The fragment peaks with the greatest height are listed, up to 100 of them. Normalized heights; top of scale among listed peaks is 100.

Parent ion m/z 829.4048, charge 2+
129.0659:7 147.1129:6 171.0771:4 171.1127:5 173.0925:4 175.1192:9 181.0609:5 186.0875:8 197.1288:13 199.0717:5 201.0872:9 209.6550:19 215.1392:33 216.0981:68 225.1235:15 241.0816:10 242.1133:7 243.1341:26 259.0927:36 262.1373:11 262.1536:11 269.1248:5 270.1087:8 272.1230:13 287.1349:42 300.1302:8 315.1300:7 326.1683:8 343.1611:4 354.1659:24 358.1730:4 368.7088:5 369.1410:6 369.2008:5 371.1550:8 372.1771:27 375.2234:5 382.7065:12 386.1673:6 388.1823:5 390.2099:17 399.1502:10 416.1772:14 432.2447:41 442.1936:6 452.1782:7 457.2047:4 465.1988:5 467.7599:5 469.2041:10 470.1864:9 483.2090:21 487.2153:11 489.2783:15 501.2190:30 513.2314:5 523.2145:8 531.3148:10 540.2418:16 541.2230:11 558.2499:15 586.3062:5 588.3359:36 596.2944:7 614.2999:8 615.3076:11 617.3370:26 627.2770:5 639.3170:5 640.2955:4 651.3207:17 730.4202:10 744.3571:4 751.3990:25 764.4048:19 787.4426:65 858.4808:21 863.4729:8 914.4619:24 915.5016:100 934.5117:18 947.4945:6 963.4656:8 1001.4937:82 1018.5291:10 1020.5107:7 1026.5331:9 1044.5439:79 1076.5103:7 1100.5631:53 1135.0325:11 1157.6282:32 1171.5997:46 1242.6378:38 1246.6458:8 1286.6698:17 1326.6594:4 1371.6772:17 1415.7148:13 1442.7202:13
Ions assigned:
m/z 1001.4937: y9
m/z 216.0981: b2
m/z 1100.5631: y10
m/z 1171.5997: y11
m/z 287.1349: b3
m/z 432.2447: y4
m/z 1242.6378: y12
m/z 588.3359: y6
m/z 751.3990: y7
m/z 914.4619: y8
m/z 1371.6772: y13
m/z 540.2418: b6-H2O
m/z 558.2499: b6
m/z 416.1772: b4
m/z 1442.7202: y14
m/z 272.1230: AEA internal
m/z 541.2230: b6-NH3
m/z 262.1373: y2
m/z 487.2153: b5
m/z 469.2041: b5-H2O
m/z 531.3148: y5
m/z 399.1502: b4-NH3
m/z 470.1864: b5-NH3
m/z 270.1087: b3-NH3
m/z 315.1300: NAE internal
m/z 147.1129: y1
m/z 386.1673: NAEA internal
m/z 513.2314: VSYY internal
m/z 199.0717: b2-NH3
m/z 269.1248: b3-H2O
m/z 375.2234: y3
m/z 388.1823: a4
m/z 586.3062: y11^2+
m/z 343.1611: AEAA internal
m/z 640.2955: b7-NH3
m/z 744.3571: b8
Sequence: TNAEAAVSYYGVGIDK
Estimated probability: 0.99
Modified residues: none
Chemical formula: C73H112N18O26
Error: -2.7 ppm
Intensity explained: 41%
Backbone bonds with an ion: 14 of 15
Species: Cupriavidus necator
Neutral mass: 1656.795 Da
Order taken from the database: T1-N2
Probable co-eluting peptide: EIEELEGAGLQVQSR (2+, m/z 829.42): y1 175.1192, b2 243.1341, y2 262.1536, b3 372.1771, y3 390.2099, y4 489.2783, b4 501.2190, b5 614.2999, y5 617.3370, y6 730.4202, y7 787.4426, y8 858.4808, y9 915.5016, y10 1044.5439, y11 1157.6282, y12 1286.6698, y13 1415.7148

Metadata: This sample is of Cupriavidus necator H16 origin. Experimental condition: strain: H16 (DSM 428); genome: GCA_000009285.2; material: whole cells; setting: chemostat steady state; medium: minimal medium, ammonium limitation (fructose carbon source); dilution rate: 0.20 per hour. Protein cleavage by trypsin. Instrument: Q Exactive HF, HCD.